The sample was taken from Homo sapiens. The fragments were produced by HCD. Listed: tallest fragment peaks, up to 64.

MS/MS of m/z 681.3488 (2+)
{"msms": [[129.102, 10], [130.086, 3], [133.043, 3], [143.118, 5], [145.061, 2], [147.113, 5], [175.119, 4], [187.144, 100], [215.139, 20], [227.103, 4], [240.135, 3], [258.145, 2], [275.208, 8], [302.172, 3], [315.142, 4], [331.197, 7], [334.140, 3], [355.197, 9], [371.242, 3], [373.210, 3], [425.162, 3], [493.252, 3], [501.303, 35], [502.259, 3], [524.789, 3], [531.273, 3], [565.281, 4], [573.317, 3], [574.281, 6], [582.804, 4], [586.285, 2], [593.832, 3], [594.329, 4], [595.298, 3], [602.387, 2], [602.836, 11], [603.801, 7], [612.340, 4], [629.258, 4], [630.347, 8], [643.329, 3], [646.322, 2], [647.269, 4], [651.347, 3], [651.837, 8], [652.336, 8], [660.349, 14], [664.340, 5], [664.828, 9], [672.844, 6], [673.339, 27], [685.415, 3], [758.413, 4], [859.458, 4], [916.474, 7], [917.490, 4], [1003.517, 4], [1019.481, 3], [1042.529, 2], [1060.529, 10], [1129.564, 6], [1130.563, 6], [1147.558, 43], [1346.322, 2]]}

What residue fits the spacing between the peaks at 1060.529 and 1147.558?
Observed difference: 87.029. Matching residue: serine (S). Residue mass: 87.032.

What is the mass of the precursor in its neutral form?
1360.683 Da, calculated as (m/z − 1.00728) × 2.

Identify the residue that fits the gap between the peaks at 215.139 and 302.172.
Observed difference: 87.033. Matching residue: serine (S). Residue mass: 87.032.

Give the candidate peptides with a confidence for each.
TLSGSGTQEPEKK
Confidence: very strong

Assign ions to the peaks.
147.11 y1, 275.21 y2, 501.30 y4, 630.35 y5, 758.41 y6, 859.46 y7, 916.47 y8, 1003.52 y9, 502.26 y9++, 1060.53 y10, 1147.56 y11, 574.28 y11++, 215.14 b2, 302.17 b3, 129.10 y1-H2O, 130.09 y1-NH3, 612.34 y5-H2O, 493.25 y9-H2O++, 1042.53 y10-H2O, 1129.56 y11-H2O, 565.28 y11-H2O++, 586.29 b7-H2O, 187.14 a2, 672.84 parent-NH3++, 145.06 int(SG), 227.10 int(EP), 240.14 int(EK-H2O), 258.15 int(EK), 355.20 int(PEK), 1130.56 y11-H2O isotope

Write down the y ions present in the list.
y1, y2, y4, y5, y6, y7, y8, y9, y10 and y11.

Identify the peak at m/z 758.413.
Assignment for m/z 758.413: y6, i.e. the last 6 residues (QEPEKK), charge 1+.

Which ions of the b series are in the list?
b2 and b3.